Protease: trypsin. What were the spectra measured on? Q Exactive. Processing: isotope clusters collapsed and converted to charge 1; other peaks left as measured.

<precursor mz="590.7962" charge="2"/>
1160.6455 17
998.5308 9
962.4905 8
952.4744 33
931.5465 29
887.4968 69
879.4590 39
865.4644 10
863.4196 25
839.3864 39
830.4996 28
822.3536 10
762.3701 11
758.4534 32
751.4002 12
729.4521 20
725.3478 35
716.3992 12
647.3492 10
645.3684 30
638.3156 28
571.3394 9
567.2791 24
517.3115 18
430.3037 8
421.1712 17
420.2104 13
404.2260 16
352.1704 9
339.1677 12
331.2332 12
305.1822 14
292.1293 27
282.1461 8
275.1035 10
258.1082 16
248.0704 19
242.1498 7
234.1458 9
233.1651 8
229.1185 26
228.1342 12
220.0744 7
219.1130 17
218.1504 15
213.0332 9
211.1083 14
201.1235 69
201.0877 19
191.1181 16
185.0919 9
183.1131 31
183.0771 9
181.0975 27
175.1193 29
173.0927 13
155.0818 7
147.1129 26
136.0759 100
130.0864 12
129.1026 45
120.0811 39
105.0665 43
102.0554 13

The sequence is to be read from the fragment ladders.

The precursor is at m/z 590.7962, its charge is 2+, and its neutral mass is 1179.578 Da.

y-ion ladder, read starting at the C-terminus, from H2O plus a proton (19.018):
y1 147.1129: +128.0951 = K
y2 234.1458: +87.0329 = S
y3 305.1822: +71.0364 = A
y4 420.2104: +115.0282 = D
y5 567.2791: +147.0687 = F
y6 638.3156: +71.0365 = A
y7 725.3478: +87.0322 = S
y8 839.3864: +114.0386 = N
y9 952.4744: +113.0880 = L/I
MH+ minus the last y ion: 228.11 = maybe D + L/I, or E + V, or M + P; order not shown

These steps get as far as [228.11]LNSAFDASK, leaving the gaps open. L stands for leucine or isoleucine, which have the same mass.

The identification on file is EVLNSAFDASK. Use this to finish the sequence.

The gap of 228.11 is EV, calculated 228.111.
Whole peptide: calculated 1179.577 Da, measured 1179.578.

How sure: very high, 99%
Marked peaks: 102.0554 = a1; 120.0811 = imm(F); 129.1026 = y1-H2O; 130.0864 = y1-NH3; 147.1129 = y1; 201.1235 = a2; 211.1083 = b2-H2O; 229.1185 = b2; 234.1458 = y2; 305.1822 = y3; 420.2104 = y4; 421.1712 = internal-SAFD; 567.2791 = y5; 638.3156 = y6; 725.3478 = y7; 839.3864 = y8; 952.4744 = y9